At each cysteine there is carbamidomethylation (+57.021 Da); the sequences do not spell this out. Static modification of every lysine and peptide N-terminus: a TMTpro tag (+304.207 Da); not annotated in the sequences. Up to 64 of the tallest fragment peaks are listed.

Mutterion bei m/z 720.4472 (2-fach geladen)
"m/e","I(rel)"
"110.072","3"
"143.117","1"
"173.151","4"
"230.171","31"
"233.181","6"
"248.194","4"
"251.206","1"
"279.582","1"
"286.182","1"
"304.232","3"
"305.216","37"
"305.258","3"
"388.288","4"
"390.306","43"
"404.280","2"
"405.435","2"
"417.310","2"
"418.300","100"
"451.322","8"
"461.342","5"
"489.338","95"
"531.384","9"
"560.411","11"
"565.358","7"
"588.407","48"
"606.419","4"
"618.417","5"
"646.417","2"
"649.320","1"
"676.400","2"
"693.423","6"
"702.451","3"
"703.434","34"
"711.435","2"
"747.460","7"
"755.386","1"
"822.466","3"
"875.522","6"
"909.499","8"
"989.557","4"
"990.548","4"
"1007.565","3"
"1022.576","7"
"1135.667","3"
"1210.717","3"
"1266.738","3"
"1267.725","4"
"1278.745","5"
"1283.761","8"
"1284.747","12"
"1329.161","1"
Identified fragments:
- 451.322: y1 +K
- 693.423: y3 +QN
- 822.466: y4 +E
- 909.499: y5 +S
- 1022.576: y6 +L
- 418.300: b1 +I
- 531.384: b2 +L
- 618.417: b3 +S
- 747.460: b4 +E
- 875.522: b5 +Q
- 989.557: b6 +N
- 676.400: y3-NH3
- 390.306: a1
- 711.435: precursor-H2O 2+
- 305.216: whole tag
Ranked matches: {"ILSEQNK": "90%"}
Mods: only the fixed ones; Formula: C51[13C]14H112N12[15N]4O19; Calculated monoisotopic mass: 1438.8641 Da; Mass error: +10.9 ppm; Cleavages seen: 6 of 6; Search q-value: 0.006; Precursor neutral mass: 1438.880 Da; Residues whose order the peaks leave open: none

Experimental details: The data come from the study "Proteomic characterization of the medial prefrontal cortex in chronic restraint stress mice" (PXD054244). Species of origin: Mus musculus. Conditions of this sample: material: medial prefrontal cortex. For digestion, trypsin was used. MS instrument: Orbitrap Fusion Lumos.